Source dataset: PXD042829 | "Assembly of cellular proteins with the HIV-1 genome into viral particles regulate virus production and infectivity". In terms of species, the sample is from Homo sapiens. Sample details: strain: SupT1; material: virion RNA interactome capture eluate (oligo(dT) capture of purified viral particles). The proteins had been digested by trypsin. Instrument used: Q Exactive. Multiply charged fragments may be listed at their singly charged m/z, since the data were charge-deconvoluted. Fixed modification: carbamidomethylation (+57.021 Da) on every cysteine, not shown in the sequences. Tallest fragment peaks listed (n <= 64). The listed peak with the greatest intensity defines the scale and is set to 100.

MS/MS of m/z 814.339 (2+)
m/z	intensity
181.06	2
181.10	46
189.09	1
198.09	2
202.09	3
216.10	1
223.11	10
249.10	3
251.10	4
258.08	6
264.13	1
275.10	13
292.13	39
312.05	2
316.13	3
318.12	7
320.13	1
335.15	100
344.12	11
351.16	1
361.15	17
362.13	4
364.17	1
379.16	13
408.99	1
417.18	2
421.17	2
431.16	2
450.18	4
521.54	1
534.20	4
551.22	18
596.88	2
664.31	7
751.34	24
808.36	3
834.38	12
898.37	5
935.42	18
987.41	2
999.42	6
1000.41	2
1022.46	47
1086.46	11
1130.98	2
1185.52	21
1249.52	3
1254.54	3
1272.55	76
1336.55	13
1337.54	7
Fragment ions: 335.15 (y2); 450.18 (y3); 551.22 (y4); 664.31 (y5); 751.34 (y6); 898.37 (y7); 999.42 (y8); 1086.46 (y9); 1249.52 (y10); 1336.55 (y11); 292.13 (b2); 379.16 (b3); 318.12 (y2-NH3); 534.20 (y4-NH3); 834.38 (y7-CH4SO); 935.42 (y8-CH4SO); 1022.46 (y9-CH4SO); 1185.52 (y10-CH4SO); 1272.55 (y11-CH4SO); 275.10 (b2-NH3); 361.15 (b3-H2O); 362.13 (b3-NH3); 264.13 (a2); 189.09 (int(ST)); 198.09 (int(QS-H2O)); 216.10 (int(QS)); 223.11 (int(SY-CO)); 251.10 (int(SY))
First choice: YQSYSTM[Oxidation]SITDCR
Conf.: 99%
Next best: none found
Theoretical neutral mass: 1626.6654 Da
Bond coverage: 10 of 12
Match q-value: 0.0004
Protein: Ribonuclease pancreatic (RNASE1, P61823)
Organism: Bos taurus
Cleavage: one end was not made by the enzyme